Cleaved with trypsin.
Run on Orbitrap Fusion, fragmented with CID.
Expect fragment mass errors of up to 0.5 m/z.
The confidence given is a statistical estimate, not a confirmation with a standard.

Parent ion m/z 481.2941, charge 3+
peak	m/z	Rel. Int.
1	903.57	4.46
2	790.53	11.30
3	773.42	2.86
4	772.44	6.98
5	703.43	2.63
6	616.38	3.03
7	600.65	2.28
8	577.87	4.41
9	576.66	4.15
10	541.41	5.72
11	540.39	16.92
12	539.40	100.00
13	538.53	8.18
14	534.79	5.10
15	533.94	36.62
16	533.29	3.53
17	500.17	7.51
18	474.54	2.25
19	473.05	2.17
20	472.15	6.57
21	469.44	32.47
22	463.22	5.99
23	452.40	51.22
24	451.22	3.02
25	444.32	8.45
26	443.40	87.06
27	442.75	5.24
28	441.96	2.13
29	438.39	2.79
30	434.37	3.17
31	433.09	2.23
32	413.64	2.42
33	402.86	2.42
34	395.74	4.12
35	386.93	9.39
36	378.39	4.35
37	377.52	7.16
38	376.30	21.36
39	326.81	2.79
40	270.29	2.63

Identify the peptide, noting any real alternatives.
[TMT6plex]-SSLVSSLYK[TMT6plex] (99%)

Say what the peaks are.
376.30 y1 | 539.40 y2 | 616.38 b4 | 703.43 b5 | 790.53 b6 | 395.74 b6^2 | 903.57 b7 | 452.40 b7^2 | 533.94 b8^2 | 772.44 b6-H2O | 386.93 b6-H2O^2 | 443.40 b7-H2O^2 | 540.39 y2+i | 773.42 b6-H2O+i

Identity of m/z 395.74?
The ion b6^2 gives the peak at m/z 395.74; it corresponds to the first 6 residues (SSLVSS), charge 2+.

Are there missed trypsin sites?
None were missed.

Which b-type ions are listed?
b4, b5, b6, b7 and b8.